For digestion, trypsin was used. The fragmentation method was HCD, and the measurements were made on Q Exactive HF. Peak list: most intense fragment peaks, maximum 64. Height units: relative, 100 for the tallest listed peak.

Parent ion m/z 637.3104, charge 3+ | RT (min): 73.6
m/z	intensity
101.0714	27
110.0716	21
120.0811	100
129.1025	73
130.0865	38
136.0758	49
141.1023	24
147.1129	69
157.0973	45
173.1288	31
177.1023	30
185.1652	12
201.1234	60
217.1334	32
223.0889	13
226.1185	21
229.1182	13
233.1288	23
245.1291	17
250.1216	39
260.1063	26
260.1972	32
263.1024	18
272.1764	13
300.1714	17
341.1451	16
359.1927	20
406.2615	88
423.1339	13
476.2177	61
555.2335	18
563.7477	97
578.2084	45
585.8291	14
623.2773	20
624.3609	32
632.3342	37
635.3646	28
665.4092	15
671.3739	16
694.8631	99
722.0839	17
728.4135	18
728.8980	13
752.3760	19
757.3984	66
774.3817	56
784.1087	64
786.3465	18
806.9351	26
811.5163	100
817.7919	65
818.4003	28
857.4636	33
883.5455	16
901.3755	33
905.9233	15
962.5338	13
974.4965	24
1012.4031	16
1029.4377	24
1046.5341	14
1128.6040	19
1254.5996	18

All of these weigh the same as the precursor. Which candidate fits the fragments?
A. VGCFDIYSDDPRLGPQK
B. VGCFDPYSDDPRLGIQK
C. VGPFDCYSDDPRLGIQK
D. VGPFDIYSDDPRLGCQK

B
b and y ion matches: 6 for A, 9 for B, 6 for C and 3 for D.

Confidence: high, 98%
Assignments: y1+ = 147.1129; y7+ = 811.5163; y7++ = 406.2615; y10+ = 1128.6040; y12++ = 694.8631; y13++ = 752.3760; y16++ = 905.9233; b2+ = 157.0973; b3+ = 260.1063; y1-NH3+ = 130.0865; a2+ = 129.1025; GCFD internal = 423.1339; PYSDD internal = 578.2084; PRLGIQ internal = 665.4092; Imm-Q = 101.0714; Imm-F = 120.0811; Imm-Y = 136.0758
Likely co-fragmented peptide: FPQDYFPECK (2+, m/z 637.28): b2+ = 245.1291; y2+ = 250.1216; y4+ = 476.2177; y6+ = 786.3465; y7+ = 901.3755; y8+ = 1029.4377